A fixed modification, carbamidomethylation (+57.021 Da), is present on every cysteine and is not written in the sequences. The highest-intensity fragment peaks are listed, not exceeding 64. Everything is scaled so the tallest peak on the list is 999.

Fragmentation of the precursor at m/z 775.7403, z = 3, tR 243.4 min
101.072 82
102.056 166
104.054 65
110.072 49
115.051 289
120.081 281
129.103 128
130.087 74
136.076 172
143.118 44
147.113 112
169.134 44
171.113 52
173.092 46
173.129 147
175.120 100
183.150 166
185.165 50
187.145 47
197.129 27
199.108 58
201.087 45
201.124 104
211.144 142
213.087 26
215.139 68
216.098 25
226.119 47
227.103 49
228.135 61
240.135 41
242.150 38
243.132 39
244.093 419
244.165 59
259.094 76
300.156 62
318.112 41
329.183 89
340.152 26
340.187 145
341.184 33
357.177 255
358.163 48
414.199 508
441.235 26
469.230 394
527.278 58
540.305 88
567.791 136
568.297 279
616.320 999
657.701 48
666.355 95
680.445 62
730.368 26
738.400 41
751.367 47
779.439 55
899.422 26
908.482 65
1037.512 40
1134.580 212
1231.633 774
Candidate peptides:
1. (carb)-AELGIPLEEVPPEEINYLTR - 99%
Calculated monoisotopic mass: 2324.1900 Da; Precursor mass error: +3.9 ppm; Explained intensity: 78%; Bonds covered: 13 of 19; Species: Homo sapiens; Neutral mass: 2324.199 Da; Order not shown by the fragments: P6-E8, E9-V10, N16-T19
Peaks accounted for: y1 = 175.120, y5 = 666.355, y6 = 779.439, y7 = 908.482, y8 = 1037.512, y9 = 1134.580, y9^2+ = 567.791, y10 = 1231.633, y10^2+ = 616.320, y12^2+ = 730.368, b1 = 115.051, b2 = 244.093, b3 = 357.177, b4 = 414.199, b5 = 527.278, a2 = 216.098, a3 = 329.183, int. LG-CO = 143.118, int. VP-CO = 169.134, int. LG = 171.113, int. IP-CO = 183.150, int. LT-CO = 187.145, int. VP = 197.129, int. PE-CO = 199.108, int. IP = 211.144, int. LT = 215.139, int. PE = 227.103, int. IN = 228.135, int. EL = 243.132, int. EE = 259.094, int. ELG = 300.156, int. EEV-H2O = 340.152, int. PLE = 340.187, int. EEV = 358.163, int. PLEE = 469.230, int. PLEEV = 568.297, immonium E = 102.056, immonium Y = 136.076

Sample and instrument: Taxonomy: Homo sapiens. Recorded for this sample: material: cell line; strain: IGROV1CP. The proteins had been digested by trypsin. Fragmentation by HCD.